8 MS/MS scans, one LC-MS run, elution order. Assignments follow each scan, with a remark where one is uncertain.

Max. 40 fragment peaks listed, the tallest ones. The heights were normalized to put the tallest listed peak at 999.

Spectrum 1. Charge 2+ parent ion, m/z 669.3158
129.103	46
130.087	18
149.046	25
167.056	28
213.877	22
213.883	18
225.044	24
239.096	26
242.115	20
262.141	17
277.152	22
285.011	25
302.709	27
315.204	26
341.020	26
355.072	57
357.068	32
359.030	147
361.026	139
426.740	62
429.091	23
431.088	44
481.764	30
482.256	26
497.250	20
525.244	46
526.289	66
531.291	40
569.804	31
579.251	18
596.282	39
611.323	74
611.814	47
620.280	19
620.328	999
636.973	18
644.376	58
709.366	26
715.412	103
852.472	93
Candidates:
1. TSAQHALTS[Phospho]VSR: 0.45
2. TSAQHALTSVS[Phospho]R: 0.35
3. TSAQHALT[Phospho]SVSR: 0.20
The peaks do not settle the modification site.
Protein: C-X-C chemokine receptor type 4 (CXCR4, P61073)
Species: Homo sapiens
Peak labels for the first candidate: b3-H2O (242.115), y8-H3PO4²⁺ (426.740), a5 (497.250), b5 (525.244), y10-H3PO4²⁺ (526.289), y5-H3PO4 (531.291), y11-H3PO4²⁺ (569.804), b6-NH3 (579.251), b6 (596.282), p-H3PO4²⁺ (620.328), y6-H3PO4 (644.376), b7 (709.366), y7-H3PO4 (715.412), y8-H3PO4 (852.472)

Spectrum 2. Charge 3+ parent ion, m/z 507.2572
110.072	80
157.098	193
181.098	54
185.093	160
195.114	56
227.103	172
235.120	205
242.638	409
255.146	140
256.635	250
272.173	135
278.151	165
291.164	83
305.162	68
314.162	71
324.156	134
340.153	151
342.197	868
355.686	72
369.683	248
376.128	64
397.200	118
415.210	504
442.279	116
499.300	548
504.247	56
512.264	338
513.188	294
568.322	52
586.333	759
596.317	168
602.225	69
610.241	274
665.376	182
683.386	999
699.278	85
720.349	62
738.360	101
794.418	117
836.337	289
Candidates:
1. SPQDRS[Phospho]PILAEVK: 0.55
Peak labels: a2 (157.098), b2 (185.093)

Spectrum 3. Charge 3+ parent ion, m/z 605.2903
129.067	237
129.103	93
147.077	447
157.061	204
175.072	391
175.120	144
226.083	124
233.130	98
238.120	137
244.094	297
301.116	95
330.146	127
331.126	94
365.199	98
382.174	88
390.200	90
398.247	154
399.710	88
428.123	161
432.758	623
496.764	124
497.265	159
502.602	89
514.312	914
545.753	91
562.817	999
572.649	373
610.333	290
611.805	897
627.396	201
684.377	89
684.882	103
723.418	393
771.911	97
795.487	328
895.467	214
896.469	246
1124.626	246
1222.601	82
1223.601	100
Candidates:
1. SSSSSGVPYS[Phospho]PAIPNKR: 0.99
Explained intensity: 66%
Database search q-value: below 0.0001
Protein: Exocyst complex component 7 (EXOC7, Q9UPT5)
Species: Homo sapiens
Peak labels: a2 (147.077), b2-H2O (157.061), b2 (175.072), y1 (175.120), b3-H2O (244.094), b4-H2O (331.126), y7²⁺ (398.247), internal-PYS[Phospho] (428.123), y8-H3PO4²⁺ (432.758), y4 (514.312), y10-H3PO4²⁺ (562.817), y10²⁺ (611.805), y5 (627.396), y13-H3PO4²⁺ (684.377), y13-H3PO4²⁺ iso1 (684.882), y7 (795.487), y10-H3PO4 (1124.626), y10 (1222.601), y10 iso1 (1223.601)

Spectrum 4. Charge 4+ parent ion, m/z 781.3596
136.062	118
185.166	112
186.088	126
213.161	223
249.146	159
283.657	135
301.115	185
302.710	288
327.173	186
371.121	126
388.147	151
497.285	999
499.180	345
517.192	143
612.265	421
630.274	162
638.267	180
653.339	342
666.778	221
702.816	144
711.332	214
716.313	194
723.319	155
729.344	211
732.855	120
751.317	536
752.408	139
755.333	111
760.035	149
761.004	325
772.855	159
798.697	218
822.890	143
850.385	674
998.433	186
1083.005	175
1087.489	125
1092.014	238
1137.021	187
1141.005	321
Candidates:
1. ESDGQLVLPSTPAHTHSDEDGVVSS[Phospho]PPQR: 0.85
Explained intensity: 77%
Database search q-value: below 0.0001
Protein: Guanine nucleotide exchange protein SMCR8 (SMCR8, Q8TEV9)
Species: Homo sapiens
Peak labels: internal-LV-CO (185.166), internal-GQ (186.088), internal-LV (213.161), y4²⁺ (249.146), y5-H3PO4²⁺ (283.657), internal-DGQ (301.115), y6-H3PO4²⁺ (327.173), b4-H2O (371.121), internal-SDGQ (388.147), y4 (497.285), b5-H2O (499.180), b5 (517.192), b6-H2O (612.265), b6 (630.274), y6-H3PO4 (653.339), b7-H2O (711.332), b7 (729.344), y6 (751.317), y7-H3PO4 (752.408), y21³⁺ (761.004), y22³⁺ (798.697), y7 (850.385), y18²⁺ (998.433), b21²⁺ (1087.489), y21-H3PO4²⁺ (1092.014), b22²⁺ (1137.021), y21²⁺ (1141.005)

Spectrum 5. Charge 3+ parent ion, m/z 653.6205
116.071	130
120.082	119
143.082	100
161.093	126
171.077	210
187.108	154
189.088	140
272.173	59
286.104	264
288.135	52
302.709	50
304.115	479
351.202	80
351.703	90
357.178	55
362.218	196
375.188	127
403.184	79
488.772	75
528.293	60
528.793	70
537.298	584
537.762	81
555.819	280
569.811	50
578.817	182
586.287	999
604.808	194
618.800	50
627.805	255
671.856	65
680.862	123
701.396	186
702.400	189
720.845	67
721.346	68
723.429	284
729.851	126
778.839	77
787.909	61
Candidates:
1. STDVGFT[Phospho]PPSS[Phospho]PPTRPR: 0.80
2. STDVGFT[Phospho]PPS[Phospho]SPPTRPR: 0.20
The peaks do not settle the modification site.
Protein: Kinesin-like protein KIF21B (KIF21B, O75037)
Species: Homo sapiens
Peak labels for the first candidate: immonium F (120.082), a2 (161.093), b2-H2O (171.077), b2 (189.088), y2 (272.173), b3-H2O (286.104), b3 (304.115), y6²⁺ (362.218), a4 (375.188), b4 (403.184), y9-H3PO4²⁺ (488.772), y10-H3PO4²⁺ (537.298), y9²⁺ (537.762), y10²⁺ (586.287), y11-H3PO4²⁺ (627.805), y6 (723.429), y13-H3PO4²⁺ (729.851), y13²⁺ (778.839)

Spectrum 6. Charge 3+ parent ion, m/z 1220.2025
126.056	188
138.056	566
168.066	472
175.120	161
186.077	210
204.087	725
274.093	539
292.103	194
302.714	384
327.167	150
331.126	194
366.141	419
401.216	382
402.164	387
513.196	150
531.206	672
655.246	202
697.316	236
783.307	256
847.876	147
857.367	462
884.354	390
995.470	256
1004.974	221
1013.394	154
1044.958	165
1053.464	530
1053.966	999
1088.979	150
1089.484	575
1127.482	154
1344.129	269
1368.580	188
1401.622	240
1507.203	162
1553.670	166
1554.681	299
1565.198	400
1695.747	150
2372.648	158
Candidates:
1. DSQAEPTQPEQAAEAPAEGGPQTNQLETGASS[Phospho]PER: 0.65
2. DSQAEPTQPEQAAEAPAEGGPQTNQLETGAS[Phospho]SPER: 0.25
The peaks do not settle the modification site.
Protein: Zinc finger and BTB domain-containing protein 20 (ZBTB20, Q9HC78)
Species: Homo sapiens
Peak labels for the first candidate: y1 (175.120), internal-PTQ (327.167), b3 (331.126), y3 (401.216), b4 (402.164), b5-H2O (513.196), b5 (531.206), y5 (655.246), y7 (783.307), y15²⁺ (847.876), b8 (857.367), y8 (884.354), y9 (1013.394), y20-NH3²⁺ (1044.958), y20²⁺ (1053.464), y20²⁺ iso1 (1053.966), y21²⁺ (1088.979), y12 (1368.580), y27²⁺ (1401.622), b15 (1553.670), b15 iso1 (1554.681)

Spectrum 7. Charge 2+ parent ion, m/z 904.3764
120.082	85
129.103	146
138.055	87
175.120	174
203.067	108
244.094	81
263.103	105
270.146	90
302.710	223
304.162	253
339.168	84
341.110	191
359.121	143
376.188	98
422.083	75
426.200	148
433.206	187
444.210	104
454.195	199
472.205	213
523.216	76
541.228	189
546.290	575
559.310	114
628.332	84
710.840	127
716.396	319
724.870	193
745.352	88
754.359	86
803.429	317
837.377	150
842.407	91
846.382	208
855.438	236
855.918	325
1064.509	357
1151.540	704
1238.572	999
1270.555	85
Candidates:
1. DSSS[Phospho]LSSC[Carbamidomethyl]TSGILEER: 0.80
2. DSS[Phospho]SLSSC[Carbamidomethyl]TSGILEER: 0.20
The peaks do not settle the modification site.
Protein: Cdc42 effector protein 4 (CDC42EP4, Q9H3Q1)
Species: Homo sapiens
Peak labels for the first candidate: y1 (175.120), b2 (203.067), y2 (304.162), b4-H3PO4 (359.121), y3 (433.206), b5-H3PO4 (472.205), y4 (546.290), y13-H3PO4²⁺ (710.840), y6 (716.396), y14-H3PO4²⁺ (754.359), y7 (803.429), y9 (1064.509), y10 (1151.540), y11 (1238.572)

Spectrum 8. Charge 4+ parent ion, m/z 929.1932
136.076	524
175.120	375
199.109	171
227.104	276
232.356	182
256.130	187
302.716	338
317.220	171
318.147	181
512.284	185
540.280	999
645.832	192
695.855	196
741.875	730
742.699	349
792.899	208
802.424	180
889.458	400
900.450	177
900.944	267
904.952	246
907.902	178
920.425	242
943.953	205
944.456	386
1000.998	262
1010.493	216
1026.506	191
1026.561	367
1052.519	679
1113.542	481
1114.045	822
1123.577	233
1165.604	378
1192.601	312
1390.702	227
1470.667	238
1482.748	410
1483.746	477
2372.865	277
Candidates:
1. APSANVPQSSAIS[Phospho]PTPEISSETPGYIYSSNFHAVK: 0.80
2. APSANVPQSSAISPT[Phospho]PEISSETPGYIYSSNFHAVK: 0.05
The peaks do not settle the modification site.
Protein: Sorbin and SH3 domain-containing protein 1 (SORBS1, Q9BX66)
Species: Homo sapiens
Peak labels for the first candidate: immonium Y (136.076), internal-PT (199.109), internal-PE (227.104), b3 (256.130), y3 (317.220), internal-PGY (318.147), a6 (512.284), b6 (540.280), y13²⁺ (741.875), y20³⁺ (742.699), y7 (802.424), y8 (889.458), y17²⁺ (943.953), y17²⁺ iso1 (944.456), b11 (1010.493), y9 (1052.519), y20²⁺ (1113.542), y20²⁺ iso1 (1114.045), b12 (1123.577), y10 (1165.604), b13-H3PO4 (1192.601), b15-H3PO4 (1390.702), b15-H2O (1470.667), y13 (1482.748), y13 iso1 (1483.746)

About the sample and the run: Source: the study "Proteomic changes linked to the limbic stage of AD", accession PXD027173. The sample was obtained from Homo sapiens. enzyme=trypsin. Mass spectrometer: Q Exactive HF. Fragmentation method: HCD.